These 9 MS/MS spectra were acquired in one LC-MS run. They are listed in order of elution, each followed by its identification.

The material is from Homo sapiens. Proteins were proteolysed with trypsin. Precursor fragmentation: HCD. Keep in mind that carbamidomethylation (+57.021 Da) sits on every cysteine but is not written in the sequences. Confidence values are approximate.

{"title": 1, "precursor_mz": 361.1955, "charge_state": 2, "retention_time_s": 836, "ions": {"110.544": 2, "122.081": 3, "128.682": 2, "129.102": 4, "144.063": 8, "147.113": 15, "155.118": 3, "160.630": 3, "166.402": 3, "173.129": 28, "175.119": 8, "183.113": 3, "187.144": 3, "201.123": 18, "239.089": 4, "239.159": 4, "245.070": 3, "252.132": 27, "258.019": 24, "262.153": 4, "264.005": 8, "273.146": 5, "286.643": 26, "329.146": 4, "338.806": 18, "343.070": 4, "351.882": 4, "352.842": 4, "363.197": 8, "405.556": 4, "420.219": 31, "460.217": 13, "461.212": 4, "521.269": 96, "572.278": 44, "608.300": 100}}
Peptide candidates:
1. LSTGTSR, 0.99
Matched intensity: 60%
Bond coverage: 6 of 6
Fragment ions:
a_2+ 173.129
y_1+ 175.119
b_2-H2O+ 183.113
b_2+ 201.123
y_5-H2O++ 252.132
y_2+ 262.153
y_3+ 363.197
y_4+ 420.219
y_5+ 521.269
y_6+ 608.300

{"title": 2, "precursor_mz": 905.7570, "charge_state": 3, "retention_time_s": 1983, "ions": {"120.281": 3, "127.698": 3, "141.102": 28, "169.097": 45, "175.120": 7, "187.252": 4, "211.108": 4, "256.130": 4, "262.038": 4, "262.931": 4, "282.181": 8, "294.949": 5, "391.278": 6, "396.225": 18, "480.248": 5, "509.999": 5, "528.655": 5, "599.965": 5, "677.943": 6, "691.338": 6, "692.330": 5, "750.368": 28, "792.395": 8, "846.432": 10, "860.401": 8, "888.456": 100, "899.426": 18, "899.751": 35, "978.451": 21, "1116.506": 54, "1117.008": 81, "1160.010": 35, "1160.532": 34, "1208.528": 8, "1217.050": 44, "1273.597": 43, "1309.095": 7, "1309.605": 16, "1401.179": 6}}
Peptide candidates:
1. PALNSPVERPSSDQEEGETSAQTER isolated at M+1, 0.90
Matched intensity: 67%
Bond coverage: 9 of 24
Fragment ions:
a_2+ 141.102
b_2+ 169.097
y_1+ 175.120
b_3+ 282.181
b_4+ 396.225
y_6+ 691.338
y_7+ 792.395
b_16-NH3++ 860.401
precursor-H2O+++ 899.426
precursor-NH3+++ 899.751
y_9+ 978.451
y_20++ 1116.506
y_20++ M+1 1117.008
y_21++ 1160.010
y_22-NH3++ 1208.528
y_22++ 1217.050
y_23++ 1273.597
y_24++ 1309.095
y_24++ M+1 1309.605

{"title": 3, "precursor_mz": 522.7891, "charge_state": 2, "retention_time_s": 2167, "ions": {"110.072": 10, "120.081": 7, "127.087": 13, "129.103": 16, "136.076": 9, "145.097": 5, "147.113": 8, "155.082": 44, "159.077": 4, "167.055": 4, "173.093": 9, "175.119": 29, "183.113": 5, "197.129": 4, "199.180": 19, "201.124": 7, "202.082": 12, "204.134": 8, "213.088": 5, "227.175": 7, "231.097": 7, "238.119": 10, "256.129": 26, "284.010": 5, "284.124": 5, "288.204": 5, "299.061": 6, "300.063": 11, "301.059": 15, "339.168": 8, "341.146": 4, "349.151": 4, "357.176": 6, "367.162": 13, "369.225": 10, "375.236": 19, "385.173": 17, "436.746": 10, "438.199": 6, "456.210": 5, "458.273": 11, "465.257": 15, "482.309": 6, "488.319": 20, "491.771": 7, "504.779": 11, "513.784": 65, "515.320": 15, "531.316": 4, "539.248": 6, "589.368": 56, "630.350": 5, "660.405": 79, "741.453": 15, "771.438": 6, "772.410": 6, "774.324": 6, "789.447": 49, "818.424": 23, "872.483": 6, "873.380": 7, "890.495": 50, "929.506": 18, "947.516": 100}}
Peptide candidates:
1. PGTEATISIR, 0.99
Matched intensity: 71%
Bond coverage: 9 of 9
Fragment ions:
a_2+ 127.087
internal AT-CO 145.097
b_2+ 155.082
internal GT 159.077
internal AT 173.093
y_1+ 175.119
internal IS-H2O 183.113
internal IS 201.124
internal TE-H2O 213.088
internal TE 231.097
b_3-H2O+ 238.119
b_3+ 256.129
y_2+ 288.204
a_4+ 357.176
b_4-H2O+ 367.162
y_3+ 375.236
b_4+ 385.173
y_8-H2O++ 436.746
b_5-H2O+ 438.199
b_5+ 456.210
y_9-H2O++ 465.257
y_4+ 488.319
precursor-H2O++ 513.784
b_6-H2O+ 539.248
y_5+ 589.368
y_6+ 660.405
y_7-H2O+ 771.438
y_7+ 789.447
y_8-H2O+ 872.483
y_8+ 890.495
y_9-H2O+ 929.506
y_9+ 947.516

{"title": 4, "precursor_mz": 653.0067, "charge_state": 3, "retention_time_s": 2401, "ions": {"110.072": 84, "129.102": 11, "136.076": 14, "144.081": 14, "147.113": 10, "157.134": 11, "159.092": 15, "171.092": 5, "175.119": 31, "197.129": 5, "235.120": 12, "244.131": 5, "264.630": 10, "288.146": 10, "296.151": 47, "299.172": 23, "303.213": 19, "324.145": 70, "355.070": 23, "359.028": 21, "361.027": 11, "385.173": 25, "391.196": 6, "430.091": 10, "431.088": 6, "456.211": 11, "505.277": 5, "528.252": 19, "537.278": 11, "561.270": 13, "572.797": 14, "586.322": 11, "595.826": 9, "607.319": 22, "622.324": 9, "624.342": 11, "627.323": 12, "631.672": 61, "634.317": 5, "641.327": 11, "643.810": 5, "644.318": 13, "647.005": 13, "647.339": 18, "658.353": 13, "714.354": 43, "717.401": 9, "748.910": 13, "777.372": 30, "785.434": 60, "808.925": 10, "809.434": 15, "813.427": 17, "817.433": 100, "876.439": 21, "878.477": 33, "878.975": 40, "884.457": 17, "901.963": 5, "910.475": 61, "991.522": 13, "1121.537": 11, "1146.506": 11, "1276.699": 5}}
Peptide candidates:
1. HWHRPVLM[+15.9949]AVSVHSER, 0.99
Matched intensity: 67%
Bond coverage: 12 of 15
Fragment ions:
imm. H 110.072
imm. W 159.092
y_1+ 175.119
internal PV 197.129
y_4++ 264.630
a_2+ 296.151
b_2+ 324.145
y_3+ 391.196
y_4+ 528.252
b_8++ 537.278
b_9++ 572.797
y_15+++ 607.319
b_10++ 622.324
y_5+ 627.323
precursor-CH4SO+++ 631.672
precursor-H2O+++ 647.005
precursor-H2O+++ M+1 647.339
b_5+ 714.354
y_13++ 748.910
a_6+ 785.434
y_14-NH3++ 808.925
y_14-NH3++ M+1 809.434
b_6+ 813.427
y_14++ 817.433
y_15-CH4SO++ 878.477
y_15-CH4SO++ M+1 878.975
y_8+ 884.457
y_15-NH3++ 901.963
y_15++ 910.475
y_12-CH4SO+ 1276.699

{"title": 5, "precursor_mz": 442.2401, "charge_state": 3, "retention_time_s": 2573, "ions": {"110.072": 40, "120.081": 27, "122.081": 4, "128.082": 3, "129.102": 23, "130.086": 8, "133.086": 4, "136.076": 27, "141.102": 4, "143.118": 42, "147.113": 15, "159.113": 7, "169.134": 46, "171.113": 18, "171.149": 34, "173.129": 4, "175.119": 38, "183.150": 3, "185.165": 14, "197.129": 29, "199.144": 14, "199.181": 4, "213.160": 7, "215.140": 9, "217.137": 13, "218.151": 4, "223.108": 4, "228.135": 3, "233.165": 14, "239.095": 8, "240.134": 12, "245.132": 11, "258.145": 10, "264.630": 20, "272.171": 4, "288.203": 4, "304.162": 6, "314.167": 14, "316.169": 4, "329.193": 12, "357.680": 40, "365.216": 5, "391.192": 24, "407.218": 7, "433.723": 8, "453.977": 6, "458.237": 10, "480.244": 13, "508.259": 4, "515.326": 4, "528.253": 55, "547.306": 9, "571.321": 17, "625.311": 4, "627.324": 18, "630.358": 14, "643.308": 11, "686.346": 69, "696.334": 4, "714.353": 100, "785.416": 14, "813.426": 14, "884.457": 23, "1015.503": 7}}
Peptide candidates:
1. PVLMAVSVHSER, 0.99
Matched intensity: 60%
Bond coverage: 10 of 11
Fragment ions:
imm. H 110.072
internal AV-CO 143.118
a_2+ 169.134
internal AV 171.113
y_1+ 175.119
internal VL-CO 185.165
b_2+ 197.129
internal VL 213.160
internal LM-CO 217.137
internal AVS-H2O 240.134
internal LM 245.132
internal AVS 258.145
y_4++ 264.630
y_2+ 304.162
y_5++ 314.167
internal LMA 316.169
y_6++ 357.680
y_3+ 391.192
y_7++ 407.218
y_8-H2O++ 433.723
y_9++ 508.259
y_4+ 528.253
y_5+ 627.324
y_6-H2O+ 696.334
y_6+ 714.353
y_7+ 813.426
y_8+ 884.457
y_9+ 1015.503

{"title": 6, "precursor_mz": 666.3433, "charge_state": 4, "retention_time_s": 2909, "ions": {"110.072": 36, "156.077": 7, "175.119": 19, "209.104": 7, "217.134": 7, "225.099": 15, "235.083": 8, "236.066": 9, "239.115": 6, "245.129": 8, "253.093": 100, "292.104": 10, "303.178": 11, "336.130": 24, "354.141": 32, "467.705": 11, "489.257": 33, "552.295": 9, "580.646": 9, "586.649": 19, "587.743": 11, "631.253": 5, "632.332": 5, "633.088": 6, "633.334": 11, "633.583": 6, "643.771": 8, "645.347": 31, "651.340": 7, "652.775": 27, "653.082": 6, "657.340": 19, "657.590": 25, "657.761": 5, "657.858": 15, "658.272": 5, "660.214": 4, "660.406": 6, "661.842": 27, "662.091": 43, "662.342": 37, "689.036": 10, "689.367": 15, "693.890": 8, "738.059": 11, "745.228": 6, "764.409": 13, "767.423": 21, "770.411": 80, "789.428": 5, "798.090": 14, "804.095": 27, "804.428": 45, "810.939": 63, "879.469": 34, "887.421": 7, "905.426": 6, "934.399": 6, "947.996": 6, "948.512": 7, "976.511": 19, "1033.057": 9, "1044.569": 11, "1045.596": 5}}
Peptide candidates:
1. N[+0.9840]HTPFLGHHSFSVRPGTEATISIR, 0.99
Matched intensity: 71%
Bond coverage: 13 of 23
Fragment ions:
imm. H 110.072
y_1+ 175.119
internal PF-CO 217.134
a_2+ 225.099
b_2-H2O+ 235.083
b_2-NH3+ 236.066
internal HT 239.115
internal PF 245.129
b_2+ 253.093
b_3-H2O+ 336.130
b_3+ 354.141
internal PFLGH 552.295
y_16+++ 586.649
y_17+++ 632.332
y_18+++ 651.340
y_6+ 660.406
precursor-H2O++++ 661.842
precursor-NH3++++ 662.091
precursor-NH3++++ M+1 662.342
y_19+++ 689.036
y_19+++ M+1 689.367
y_13++ 693.890
y_20+++ 738.059
y_14++ 767.423
y_21+++ 770.411
y_22+++ 804.095
y_22+++ M+1 804.428
y_15++ 810.939
y_16++ 879.469
b_8-H2O+ 887.421
b_8+ 905.426
y_17++ 947.996
y_18++ 976.511
y_19++ 1033.057
y_10+ 1044.569

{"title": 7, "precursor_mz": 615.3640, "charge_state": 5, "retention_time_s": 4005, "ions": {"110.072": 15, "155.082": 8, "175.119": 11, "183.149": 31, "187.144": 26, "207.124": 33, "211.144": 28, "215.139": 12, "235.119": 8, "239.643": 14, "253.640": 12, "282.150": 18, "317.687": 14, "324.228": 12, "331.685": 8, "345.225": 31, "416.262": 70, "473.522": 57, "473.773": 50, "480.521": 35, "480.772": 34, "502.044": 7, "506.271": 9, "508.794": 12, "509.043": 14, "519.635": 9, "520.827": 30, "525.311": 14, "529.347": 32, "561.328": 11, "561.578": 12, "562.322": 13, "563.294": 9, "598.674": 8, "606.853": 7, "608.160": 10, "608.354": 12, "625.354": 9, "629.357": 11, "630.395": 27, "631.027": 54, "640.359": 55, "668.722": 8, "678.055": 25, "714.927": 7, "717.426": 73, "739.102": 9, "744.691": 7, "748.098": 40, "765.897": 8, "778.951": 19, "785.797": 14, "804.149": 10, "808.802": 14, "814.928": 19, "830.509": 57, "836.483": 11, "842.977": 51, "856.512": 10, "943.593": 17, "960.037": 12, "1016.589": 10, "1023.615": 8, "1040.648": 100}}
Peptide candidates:
1. PGITHGVGLVLRVEQQPHLPLLSTLAGIR isolated at M+1, 0.90
Matched intensity: 66%
Bond coverage: 17 of 28
Fragment ions:
imm. H 110.072
b_2+ 155.082
y_1+ 175.119
internal LP-CO 183.149
internal IT-CO 187.144
internal PH-CO 207.124
internal LP 211.144
internal IT 215.139
internal PH 235.119
b_5++ 253.640
b_6++ 282.150
internal LPL 324.228
b_7++ 331.685
y_3+ 345.225
y_4+ 416.262
b_5+ 506.271
b_15+++ 519.635
y_10++ 520.827
y_5+ 529.347
b_16+++ 562.322
b_6+ 563.294
y_6+ 630.395
b_18+++ 640.359
b_19+++ 678.055
b_14++ 714.927
y_7+ 717.426
b_21+++ 748.098
b_15++ 778.951
b_22+++ 785.797
y_22+++ 804.149
y_8+ 830.509
b_16++ 842.977
y_9+ 943.593
b_18++ 960.037
y_10-NH3+ 1023.615
y_10+ 1040.648

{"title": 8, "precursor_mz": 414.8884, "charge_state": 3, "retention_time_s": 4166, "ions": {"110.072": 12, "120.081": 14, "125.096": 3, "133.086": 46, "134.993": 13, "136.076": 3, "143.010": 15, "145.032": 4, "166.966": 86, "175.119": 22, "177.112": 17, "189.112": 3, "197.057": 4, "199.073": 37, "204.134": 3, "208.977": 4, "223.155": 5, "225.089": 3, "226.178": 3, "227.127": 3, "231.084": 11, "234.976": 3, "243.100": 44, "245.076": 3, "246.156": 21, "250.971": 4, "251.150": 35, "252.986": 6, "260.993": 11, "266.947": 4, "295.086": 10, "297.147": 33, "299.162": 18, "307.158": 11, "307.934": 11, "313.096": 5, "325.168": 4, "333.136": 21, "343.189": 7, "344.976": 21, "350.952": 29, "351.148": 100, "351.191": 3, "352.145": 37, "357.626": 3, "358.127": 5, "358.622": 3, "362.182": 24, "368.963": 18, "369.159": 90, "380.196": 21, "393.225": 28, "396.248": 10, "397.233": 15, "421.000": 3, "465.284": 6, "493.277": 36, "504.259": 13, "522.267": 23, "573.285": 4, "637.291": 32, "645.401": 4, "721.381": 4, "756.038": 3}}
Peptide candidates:
1. HLELLDEFAR, 0.99
Matched intensity: 27%
Bond coverage: 8 of 9
Fragment ions:
imm. H 110.072
imm. F 120.081
y_1+ 175.119
a_2+ 223.155
y_2+ 246.156
b_2+ 251.150
b_3-H2O+ 362.182
b_3+ 380.196
y_3+ 393.225
a_4+ 465.284
b_4+ 493.277
y_4-H2O+ 504.259
y_4+ 522.267
y_5+ 637.291
b_6+ 721.381

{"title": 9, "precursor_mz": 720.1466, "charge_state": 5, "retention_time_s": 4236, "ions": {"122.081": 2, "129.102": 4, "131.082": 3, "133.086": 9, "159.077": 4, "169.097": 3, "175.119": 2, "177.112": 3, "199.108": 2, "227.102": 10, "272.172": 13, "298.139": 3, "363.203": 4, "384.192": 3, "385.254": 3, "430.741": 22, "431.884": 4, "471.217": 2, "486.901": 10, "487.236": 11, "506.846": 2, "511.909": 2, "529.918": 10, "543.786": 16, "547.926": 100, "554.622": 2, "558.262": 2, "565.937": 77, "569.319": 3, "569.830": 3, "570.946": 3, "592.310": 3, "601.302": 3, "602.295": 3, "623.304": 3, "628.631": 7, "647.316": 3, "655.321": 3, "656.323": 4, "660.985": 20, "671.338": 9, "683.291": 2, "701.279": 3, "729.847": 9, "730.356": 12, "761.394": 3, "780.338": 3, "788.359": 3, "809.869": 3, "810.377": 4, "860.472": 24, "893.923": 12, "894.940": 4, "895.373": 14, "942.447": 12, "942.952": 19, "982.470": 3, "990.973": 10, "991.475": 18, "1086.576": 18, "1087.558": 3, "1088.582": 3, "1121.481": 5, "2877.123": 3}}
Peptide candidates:
1. ASPASGASSIKPEASQM[+15.9949]PPPAGGTSDDPEPSGPHLPR, 0.90
Matched intensity: 41%
Bond coverage: 14 of 36
Fragment ions:
a_2+ 131.082
b_2+ 159.077
y_1+ 175.119
y_2+ 272.172
internal PEA 298.139
internal PPPA 363.203
y_3+ 385.254
y_8++ 430.741
b_6+ 471.217
y_10++ 543.786
b_13++ 592.310
y_11++ 601.302
y_19+++ 628.631
y_20+++ 660.985
b_15++ 671.338
y_16++ 809.869
y_16++ M+1 810.377
y_8+ 860.472
y_18++ 893.923
y_19++ 942.447
y_19++ M+1 942.952
y_20-NH3++ 982.470
y_20++ 990.973
y_20++ M+1 991.475
y_10+ 1086.576